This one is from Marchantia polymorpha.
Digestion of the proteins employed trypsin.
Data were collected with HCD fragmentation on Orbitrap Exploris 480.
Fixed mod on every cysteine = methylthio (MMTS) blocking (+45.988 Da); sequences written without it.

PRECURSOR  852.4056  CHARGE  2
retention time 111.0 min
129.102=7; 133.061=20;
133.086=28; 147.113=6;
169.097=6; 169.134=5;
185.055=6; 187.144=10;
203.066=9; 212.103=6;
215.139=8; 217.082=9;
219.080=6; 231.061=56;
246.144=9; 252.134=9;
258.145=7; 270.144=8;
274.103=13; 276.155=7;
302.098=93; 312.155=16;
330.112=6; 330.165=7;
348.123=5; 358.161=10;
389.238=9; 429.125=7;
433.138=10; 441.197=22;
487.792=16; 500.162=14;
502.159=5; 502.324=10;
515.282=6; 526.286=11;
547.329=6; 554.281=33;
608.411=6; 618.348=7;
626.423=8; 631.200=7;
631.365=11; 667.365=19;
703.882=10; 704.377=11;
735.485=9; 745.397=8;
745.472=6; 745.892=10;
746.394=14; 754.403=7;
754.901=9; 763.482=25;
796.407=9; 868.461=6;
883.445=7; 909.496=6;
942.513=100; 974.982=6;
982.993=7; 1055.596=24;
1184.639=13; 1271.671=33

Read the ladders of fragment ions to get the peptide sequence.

In neutral form, the 2+ precursor at m/z 852.4056 has a mass of 1702.797 Da.

The y series is read from the C-terminus and starts from water plus a proton (19.018):
y1 147.113: +128.095 = K
y2 276.155: +129.042 = E
y3 389.238: +113.083 = L/I
y4 502.324: +113.086 = L/I
y5 631.365: +129.041 = E
y6 746.394: +115.029 = D
y8 942.513: +196.119 = maybe P + V; order not shown
y9 1055.596: +113.083 = L/I
y10 1184.639: +129.043 = E
y11 1271.671: +87.032 = S
Last y ion to whole peptide (MH+): 432.13 = an unassigned stretch

The b-ion series, read from the N-terminus, with a start of 1.007 (one proton):
b2 231.061: +230.054 = a mass that would fit D + D
b3 302.098: +71.037 = A
b4 433.138: +131.040 = M

The steps fix {230.054}AMSEL{196.119}DELLEK, where a mass stands for residues that they leave open. L is written for L/I.

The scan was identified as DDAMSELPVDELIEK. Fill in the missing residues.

- DD: calculated 230.054, observed 230.054
- PV: calculated 196.121, observed 196.119
The peptide's calculated mass is 1702.797 Da.

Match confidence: 99%
Ions assigned: 129.10 is y1-H2O; 147.11 is y1; 203.07 is a2; 217.08 is SE internal; 219.08 is MS internal; 231.06 is b2; 258.15 is y2-H2O; 274.10 is a3; 276.16 is y2; 302.10 is b3; 312.16 is PVD internal; 330.11 is MSE-H2O internal; 330.17 is SEL internal; 348.12 is MSE internal; 358.16 is DEL internal; 389.24 is y3; 433.14 is b4; 441.20 is PVDE internal; 502.16 is b5-H2O; 502.32 is y4; 554.28 is PVDEL internal; 631.20 is b6-H2O; 631.37 is y5; 667.37 is PVDELI internal; 746.39 is y6; 942.51 is y8; 1055.60 is y9; 1184.64 is y10; 1271.67 is y11